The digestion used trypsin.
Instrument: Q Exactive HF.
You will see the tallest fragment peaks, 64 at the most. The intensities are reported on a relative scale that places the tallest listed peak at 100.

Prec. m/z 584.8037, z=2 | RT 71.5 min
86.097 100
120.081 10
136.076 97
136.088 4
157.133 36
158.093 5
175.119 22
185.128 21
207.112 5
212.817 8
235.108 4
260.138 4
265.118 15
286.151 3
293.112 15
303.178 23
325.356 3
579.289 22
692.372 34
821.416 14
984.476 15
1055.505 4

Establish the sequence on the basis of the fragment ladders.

The uncharged mass of the precursor at m/z 584.8037 (2+) is 1167.593 Da.

y ladder, read from the C-terminal end, beginning with water plus a proton (19.018):
y1 175.119: +156.101 = R
y2 303.178: +128.059 = Q
y4 579.289: +276.111 = tentatively E + F, order unknown
y5 692.372: +113.083 = L/I
y6 821.416: +129.044 = E
y7 984.476: +163.060 = Y
y8 1055.505: +71.029 = A
The last y ion falls 113.10 short of MH+, which corresponds to L/I

Result: LAYEL<276.111>QR, incomplete where a mass is shown. Read L as L or I.

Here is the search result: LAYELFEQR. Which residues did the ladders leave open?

Gap 276.111 -> FE (276.111)
Total: 1167.592 Da calculated, 1167.593 Da from the precursor.

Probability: 99%
Marked peaks: 86.097 -> immonium L/I, 120.081 -> immonium F, 136.076 -> immonium Y, 157.133 -> a2, 158.093 -> y1-NH3, 175.119 -> y1, 185.128 -> b2, 207.112 -> internal AY-CO, 235.108 -> internal AY, 265.118 -> internal YE-CO, 286.151 -> y2-NH3, 293.112 -> internal YE, 303.178 -> y2, 579.289 -> y4, 692.372 -> y5, 821.416 -> y6, 984.476 -> y7, 1055.505 -> y8